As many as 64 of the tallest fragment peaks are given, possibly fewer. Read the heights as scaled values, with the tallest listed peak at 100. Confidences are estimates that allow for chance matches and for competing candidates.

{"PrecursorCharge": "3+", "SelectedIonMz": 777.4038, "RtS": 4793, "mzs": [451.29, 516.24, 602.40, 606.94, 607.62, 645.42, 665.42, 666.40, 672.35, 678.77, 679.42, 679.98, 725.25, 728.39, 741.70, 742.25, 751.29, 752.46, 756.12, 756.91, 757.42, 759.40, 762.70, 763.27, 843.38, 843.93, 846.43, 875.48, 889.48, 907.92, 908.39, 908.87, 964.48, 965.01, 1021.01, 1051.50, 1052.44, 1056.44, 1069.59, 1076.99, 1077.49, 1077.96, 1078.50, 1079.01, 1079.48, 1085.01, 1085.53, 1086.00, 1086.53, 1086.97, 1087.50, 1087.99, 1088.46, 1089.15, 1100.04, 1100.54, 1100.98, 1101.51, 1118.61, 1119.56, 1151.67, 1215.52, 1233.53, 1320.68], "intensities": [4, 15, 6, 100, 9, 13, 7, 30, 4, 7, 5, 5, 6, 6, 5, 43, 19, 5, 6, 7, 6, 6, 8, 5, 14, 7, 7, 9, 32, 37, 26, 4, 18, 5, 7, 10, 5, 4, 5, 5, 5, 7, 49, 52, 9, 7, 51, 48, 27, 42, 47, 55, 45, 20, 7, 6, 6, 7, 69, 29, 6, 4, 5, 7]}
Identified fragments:
b(8)++ 606.94
y(10)+ 1118.61
b(17)++ 1079.01
b(14)++ 907.92
y(10)+ isotope 1119.56
b(15)++ 964.48
y(4)+ 516.24
b(13)++ 843.38
y(5)+ 645.42
y(7)+ 875.48
y(12)+ 1320.68
b(16)++ 1021.01
b(3)-NH3+ 602.40
b(11)++ 728.39
y(6)-NH3+ 757.42
y(11)+ 1233.53
Ranking:
  [+304.2071]-TGRPFFSDGSVTEEILDR, confident, 99%
Formula: C96[13C]7H161N25[15N]2O34 | Monoisotopic mass: 2329.1875 Da | Share of listed intensity explained: 35% | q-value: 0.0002 | Order not shown by the fragments: T1-F6, G9-V11, T12-E13

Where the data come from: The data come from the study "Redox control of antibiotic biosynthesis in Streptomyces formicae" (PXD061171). Biological source: Streptomyces formicae. Experimental condition: material: whole-cell biomass; medium: SFM agar; time: 5 days growth. For digestion, trypsin was used. Precursors were fragmented using CID; instrument: Orbitrap Eclipse. The fragment scans are low resolution (about ±0.5 m/z).